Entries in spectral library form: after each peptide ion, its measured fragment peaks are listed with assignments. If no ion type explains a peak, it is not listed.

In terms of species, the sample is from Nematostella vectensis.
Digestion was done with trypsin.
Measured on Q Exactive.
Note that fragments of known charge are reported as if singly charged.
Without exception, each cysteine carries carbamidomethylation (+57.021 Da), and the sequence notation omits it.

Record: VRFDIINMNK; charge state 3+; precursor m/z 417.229
87.06	4	imm N
104.05	5	imm M
120.08	29	b(2)-NH3²⁺
129.10	21	y(1)-H2O
130.09	6	y(1)-NH3
147.11	12	y(1)
218.10	5	int. NM-CO
228.13	4	int. IN
239.15	6	b(2)-NH3
244.13	9	y(2)-NH3
246.09	9	int. NM
259.64	3	b(4)²⁺
261.16	20	y(2)
360.13	3	int. NMN
392.19	7	y(3)
489.21	10	y(4)-NH3
506.24	33	y(4)
518.27	100	b(4)
603.36	12	a(5)
619.33	5	y(5)
631.35	50	b(5)
Probability: 99%